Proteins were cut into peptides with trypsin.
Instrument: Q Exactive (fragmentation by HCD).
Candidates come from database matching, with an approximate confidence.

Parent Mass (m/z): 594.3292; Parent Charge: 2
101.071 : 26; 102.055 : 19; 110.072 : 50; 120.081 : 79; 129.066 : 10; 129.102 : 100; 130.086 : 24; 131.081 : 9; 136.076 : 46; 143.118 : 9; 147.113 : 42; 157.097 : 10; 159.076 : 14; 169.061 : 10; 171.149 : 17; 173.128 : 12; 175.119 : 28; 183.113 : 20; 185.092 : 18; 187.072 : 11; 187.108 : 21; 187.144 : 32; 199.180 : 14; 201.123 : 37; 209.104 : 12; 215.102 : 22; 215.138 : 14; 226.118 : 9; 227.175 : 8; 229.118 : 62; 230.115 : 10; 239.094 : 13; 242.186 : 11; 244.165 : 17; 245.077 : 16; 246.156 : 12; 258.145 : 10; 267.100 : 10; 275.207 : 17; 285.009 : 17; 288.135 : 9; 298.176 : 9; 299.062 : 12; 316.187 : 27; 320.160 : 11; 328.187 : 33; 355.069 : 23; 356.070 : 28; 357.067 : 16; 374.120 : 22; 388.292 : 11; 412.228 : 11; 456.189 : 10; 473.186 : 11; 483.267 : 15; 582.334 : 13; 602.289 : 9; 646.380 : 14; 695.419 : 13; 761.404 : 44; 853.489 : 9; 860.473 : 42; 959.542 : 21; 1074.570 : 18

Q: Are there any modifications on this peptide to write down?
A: No modifications to list.

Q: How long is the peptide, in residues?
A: 10 residues.

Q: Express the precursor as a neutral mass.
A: 1186.644 Da. Working: subtract the proton mass 1.00728 from the m/z, then multiply by 2.

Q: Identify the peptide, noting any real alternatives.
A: LDVVDEELKK [0.99]

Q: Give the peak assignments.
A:
ion	m/z
y1-H2O	129.102
b2	229.118
y6	761.404
y7	860.473
y1	147.113
a2	201.123
b3	328.187
y1-NH3	130.086
int(DEE)	374.120
y8	959.542
E immonium	102.055
y9	1074.570
y2	275.207
y5	646.380
y3	388.292
int(VDEE)	473.186

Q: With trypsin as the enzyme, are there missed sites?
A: 1, after K9.

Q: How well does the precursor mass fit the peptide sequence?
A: The computed m/z is 594.3295; the error is therefore -0.6 ppm.

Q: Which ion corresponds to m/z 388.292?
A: The ion y3 accounts for m/z 388.292: the last 3 residues (LKK), charge 1+.